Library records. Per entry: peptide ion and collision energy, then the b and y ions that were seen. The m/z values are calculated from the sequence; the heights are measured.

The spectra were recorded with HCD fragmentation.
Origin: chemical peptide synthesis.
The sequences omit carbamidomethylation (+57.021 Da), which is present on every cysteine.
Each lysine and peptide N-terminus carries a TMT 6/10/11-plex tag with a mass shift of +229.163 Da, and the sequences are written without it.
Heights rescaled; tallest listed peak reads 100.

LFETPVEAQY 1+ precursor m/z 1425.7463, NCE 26
343.2543 | 9% = b(1)
490.3227 | 12% = b(2)
510.2195 | 2% = y(4)
619.3653 | 38% = b(3)
706.3406 | 25% = y(6)
720.4130 | 100% = b(4)
807.3883 | 8% = y(7)
817.4657 | 2% = b(5)
916.5341 | 41% = b(6)
1045.5768 | 76% = b(7)
1083.4993 | 5% = y(9)
1116.6139 | 60% = b(8)
1244.6724 | 62% = b(9)

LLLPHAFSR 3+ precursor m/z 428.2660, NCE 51
175.1190 | 18% = y(1)
262.1510 | 5% = y(2)
309.1613 | 1% = y(5)(2+)
343.2543 | 100% = b(1)
409.2194 | 5% = y(3)
456.3383 | 56% = b(2)
480.2565 | 12% = y(4)
569.4224 | 11% = b(3)
617.3154 | 3% = y(5)

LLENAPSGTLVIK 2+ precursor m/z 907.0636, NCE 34
343.2543 | 81% = b(1)
376.2757 | 98% = y(1)
456.3383 | 54% = b(2)
489.3598 | 64% = y(2)
522.3367 | 5% = y(8)(2+)
557.8553 | 1% = y(9)(2+)
585.3809 | 61% = b(3)
588.4282 | 30% = y(3)
699.4238 | 73% = b(4)
701.5123 | 15% = y(4)
770.4610 | 100% = b(5)
802.5599 | 7% = y(5)
859.5814 | 12% = y(6)
867.5137 | 3% = b(6)
946.6135 | 7% = y(7)
954.5458 | 5% = b(7)
1011.5672 | 5% = b(8)
1043.6663 | 86% = y(8)
1112.6149 | 9% = b(9)
1114.7034 | 18% = y(9)
1225.6990 | 12% = b(10)
1228.7462 | 16% = y(10)
1324.7673 | 14% = b(11)
1357.7888 | 11% = y(11)
1437.8514 | 9% = b(12)
1470.8729 | 9% = y(12)

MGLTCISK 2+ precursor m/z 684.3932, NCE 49
361.2107 | 60% = b(1)
376.2757 | 46% = y(1)
418.2321 | 100% = b(2)
419.2387 | 11% = y(5)(2+)
463.3078 | 57% = y(2)
531.3162 | 51% = b(3)
576.3918 | 19% = y(3)
632.3639 | 34% = b(4)
736.4225 | 17% = y(4)
792.3945 | 24% = b(5)
837.4702 | 9% = y(5)

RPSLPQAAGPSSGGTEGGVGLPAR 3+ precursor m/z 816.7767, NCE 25
343.2088 | 50% = y(3)
490.2979 | 50% = b(7)(2+)
525.8165 | 100% = b(8)(2+)
554.3273 | 100% = b(9)(2+)
646.3696 | 50% = b(11)(2+)
671.3415 | 75% = y(15)(2+)
689.8857 | 50% = b(12)(2+)
699.8522 | 50% = y(16)(2+)
718.3964 | 25% = b(13)(2+)
726.4257 | 50% = y(8)
797.4310 | 25% = b(15)(2+)
861.9523 | 50% = b(16)(2+)
883.4450 | 25% = y(20)(2+)
968.5079 | 25% = b(19)(2+)
1050.6257 | 50% = b(8)
1053.5607 | 50% = b(21)(2+)
1070.5588 | 50% = y(12)
1107.6472 | 50% = b(9)
1157.5909 | 25% = y(13)
1341.6757 | 25% = y(15)
1398.6971 | 25% = y(16)

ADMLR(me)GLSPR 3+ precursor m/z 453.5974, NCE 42
175.1190 | 31% = y(1)
272.1717 | 14% = y(2)
301.2073 | 9% = b(1)
350.2166 | 1% = y(6)(2+)
359.2037 | 13% = y(3)
406.7587 | 2% = y(7)(2+)
415.7414 | 6% = b(5)(2+)
416.2343 | 100% = b(2)
444.2522 | 9% = b(6)(2+)
472.2878 | 30% = y(4)
500.7942 | 7% = b(7)(2+)
529.3093 | 50% = y(5)
529.7924 | 6% = y(9)(2+)
544.3102 | 7% = b(8)(2+)
547.2748 | 33% = b(3)
660.3588 | 8% = b(4)
887.4970 | 3% = b(6)